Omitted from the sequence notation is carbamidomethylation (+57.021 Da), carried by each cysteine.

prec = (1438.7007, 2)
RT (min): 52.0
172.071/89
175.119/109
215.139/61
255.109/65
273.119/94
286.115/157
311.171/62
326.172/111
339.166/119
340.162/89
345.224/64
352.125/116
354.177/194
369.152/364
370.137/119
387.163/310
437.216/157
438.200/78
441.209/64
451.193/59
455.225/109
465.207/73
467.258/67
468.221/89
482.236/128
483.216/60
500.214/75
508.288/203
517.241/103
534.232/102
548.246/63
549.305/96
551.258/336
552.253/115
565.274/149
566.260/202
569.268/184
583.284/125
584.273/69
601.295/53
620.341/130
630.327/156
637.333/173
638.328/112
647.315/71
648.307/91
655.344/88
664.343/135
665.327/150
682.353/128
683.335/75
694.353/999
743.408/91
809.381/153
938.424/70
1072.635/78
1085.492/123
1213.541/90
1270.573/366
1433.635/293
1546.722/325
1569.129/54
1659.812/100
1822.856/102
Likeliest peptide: NGNTITVPAGQYILYGQFEDGEYGIR at M+1
Match probability: 90%
Intensity explained: 61% | Order not shown by the fragments: N1-G2, I5-T6, V7-Q11, G24-I25
Matched peaks: 175.12 y1+ | 345.22 y3+ | 508.29 y4+ | 637.33 y5+ | 694.35 y6+ | 809.38 y7+ | 938.42 y8+ | 1085.49 y9+ | 1213.54 y10+ | 1270.57 y11+ | 1433.64 y12+ | 1546.72 y13+ | 1659.81 y14+ | 1822.86 y15+ | 172.07 b2+ | 286.12 b3+ | 387.16 b4+ | 601.30 b6+ | 369.15 b4-H2O+ | 370.14 b4-NH3+ | 482.24 b5-H2O+ | 483.22 b5-NH3+ | 583.28 b6-H2O+ | 584.27 b6-NH3+ | 682.35 b7-H2O+ | 683.34 b7-NH3+ | 215.14 internal TI | 255.11 internal GNT-H2O | 273.12 internal GNT | 354.18 internal PAGQ | 517.24 internal PAGQY | 630.33 internal PAGQYI

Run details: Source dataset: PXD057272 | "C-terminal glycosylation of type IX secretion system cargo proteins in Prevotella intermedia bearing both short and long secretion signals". organism=Prevotella intermedia ATCC 25611 = DSM 20706. Sample details: strain: ATCC 25611; medium: brain-heart infusion and tryptic soy broth with hemin, vitamin K and cysteine; time: 24 h growth. Enzymatic digestion was performed using trypsin. The instrument in this experiment was Orbitrap Fusion Lumos.